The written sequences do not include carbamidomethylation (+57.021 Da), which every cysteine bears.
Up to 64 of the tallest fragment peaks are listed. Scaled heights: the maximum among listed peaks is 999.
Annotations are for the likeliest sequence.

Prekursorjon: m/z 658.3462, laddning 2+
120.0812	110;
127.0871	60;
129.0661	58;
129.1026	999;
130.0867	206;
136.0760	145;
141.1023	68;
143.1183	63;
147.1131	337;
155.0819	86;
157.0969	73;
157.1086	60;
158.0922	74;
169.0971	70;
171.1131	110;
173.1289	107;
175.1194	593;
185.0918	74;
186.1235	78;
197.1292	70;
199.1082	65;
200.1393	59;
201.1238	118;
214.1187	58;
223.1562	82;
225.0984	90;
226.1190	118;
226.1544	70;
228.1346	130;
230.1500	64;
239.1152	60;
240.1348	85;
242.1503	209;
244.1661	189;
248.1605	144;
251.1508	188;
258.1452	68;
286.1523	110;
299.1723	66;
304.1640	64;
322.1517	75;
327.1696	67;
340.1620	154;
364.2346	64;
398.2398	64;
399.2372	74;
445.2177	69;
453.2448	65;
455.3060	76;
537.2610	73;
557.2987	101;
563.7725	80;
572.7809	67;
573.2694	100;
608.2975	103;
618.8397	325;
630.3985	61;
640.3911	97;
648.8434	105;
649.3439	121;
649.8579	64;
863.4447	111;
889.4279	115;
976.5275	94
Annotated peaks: y1 +K at 147.1131; y2 +T at 248.1605; y7 at 863.4447; y8 +L at 976.5275; y9^2 +H at 557.2987; b3 +TTH at 340.1620; b4 +L at 453.2448; y1-18 at 129.1026; y1-17 at 130.0867; y2-18 at 230.1500; b2-18 at 185.0918; b3-18 at 322.1517; prec-18^2 at 649.3439; imm F at 120.0812
Rank 1: TTHLMFHTVTK
Probability: 99%
Elemental formula: C59H94N16O16S | Calculated monoisotopic mass: 1314.6754 Da | Bond coverage: 5 of 10 | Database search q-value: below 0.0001 | From protein: AT-rich interactive domain-containing protein 2 (ARID2, Q68CP9) | Position in protein: 351-361 | Measured neutral mass: 1314.678 Da | Residues the ladder does not order: M5-V9

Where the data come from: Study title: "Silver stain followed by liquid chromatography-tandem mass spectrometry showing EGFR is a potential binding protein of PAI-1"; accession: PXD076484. organism=Homo sapiens. Recorded for this sample: strain: Panc-1; material: pancreatic ductal adenocarcinoma cells; treatment: pull-down with bait Flag-PAI-1; extract: anti-Flag immunoprecipitate. enzyme=trypsin. Mass spectrometer Q Exactive Plus, fragmentation HCD.